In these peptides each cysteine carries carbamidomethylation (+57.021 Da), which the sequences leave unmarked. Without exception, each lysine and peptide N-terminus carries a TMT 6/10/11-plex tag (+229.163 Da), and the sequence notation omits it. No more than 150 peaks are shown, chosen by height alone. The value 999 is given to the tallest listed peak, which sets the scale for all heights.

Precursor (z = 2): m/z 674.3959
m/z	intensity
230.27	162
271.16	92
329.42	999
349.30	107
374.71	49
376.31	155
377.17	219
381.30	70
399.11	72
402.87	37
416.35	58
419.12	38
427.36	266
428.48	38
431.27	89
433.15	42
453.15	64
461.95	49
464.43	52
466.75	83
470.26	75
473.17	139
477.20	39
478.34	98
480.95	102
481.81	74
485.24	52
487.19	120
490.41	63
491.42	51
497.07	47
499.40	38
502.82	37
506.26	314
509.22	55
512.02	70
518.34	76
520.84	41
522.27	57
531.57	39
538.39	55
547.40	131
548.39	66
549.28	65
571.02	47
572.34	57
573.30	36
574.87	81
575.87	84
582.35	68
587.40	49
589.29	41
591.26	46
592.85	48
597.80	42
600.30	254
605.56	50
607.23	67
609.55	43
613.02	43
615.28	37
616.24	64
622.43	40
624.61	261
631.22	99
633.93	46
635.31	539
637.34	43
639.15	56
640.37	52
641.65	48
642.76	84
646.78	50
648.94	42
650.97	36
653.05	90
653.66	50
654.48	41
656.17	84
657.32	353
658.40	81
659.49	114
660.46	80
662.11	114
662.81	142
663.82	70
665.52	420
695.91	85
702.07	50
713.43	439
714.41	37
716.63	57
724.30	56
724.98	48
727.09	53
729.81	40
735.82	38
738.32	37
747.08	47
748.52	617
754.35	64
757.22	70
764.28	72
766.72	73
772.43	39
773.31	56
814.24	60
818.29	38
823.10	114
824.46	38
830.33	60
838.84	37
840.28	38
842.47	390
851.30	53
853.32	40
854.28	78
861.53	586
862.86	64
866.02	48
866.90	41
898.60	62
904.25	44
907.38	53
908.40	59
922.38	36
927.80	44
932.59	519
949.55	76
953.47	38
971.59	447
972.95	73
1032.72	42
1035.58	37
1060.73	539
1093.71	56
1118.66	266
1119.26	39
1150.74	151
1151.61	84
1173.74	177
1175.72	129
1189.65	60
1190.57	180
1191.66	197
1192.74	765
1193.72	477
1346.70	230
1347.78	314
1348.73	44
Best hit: FEELLAQLR
Estimated confidence: near certain
Modified residues: only the fixed ones
Error: +0.9 ppm
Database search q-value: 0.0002
From protein: AAA ATPase midasin (PAPYR_4090, A0ABQ8UKG5)
Taxon: Paratrimastix pyriformis
Precursor neutral mass: 1346.777 Da
Stretches of unproven order: none
Ion assignments:
416.35	y3 +QLR
487.19	y4 +A
600.30	y5 +L
713.43	y6 +L
842.47	y7 +E
971.59	y8 +E
377.17	b1 +F
506.26	b2 +E
635.31	b3 +E
748.52	b4 +L
861.53	b5 +L
932.59	b6 +A
1060.73	b7 +Q
1173.74	b8 +L
271.16	y2-NH3
349.30	a1
478.34	a2
665.52	p-H2O²⁺
714.41	y6+i

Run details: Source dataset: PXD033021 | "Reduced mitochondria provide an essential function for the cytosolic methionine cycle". The sample under study is from Paratrimastix pyriformis. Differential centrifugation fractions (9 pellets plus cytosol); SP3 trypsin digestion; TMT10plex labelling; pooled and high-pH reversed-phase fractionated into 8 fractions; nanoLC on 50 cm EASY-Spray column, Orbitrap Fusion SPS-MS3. Conditions of this sample: material: cells; tmt channels: differential centrifugation subcellular fractions (LOPIT). The proteins underwent trypsin digestion. The mass spectrometer used was Orbitrap Fusion, with CID as the fragmentation method. Fragment tolerance: 0.5 m/z.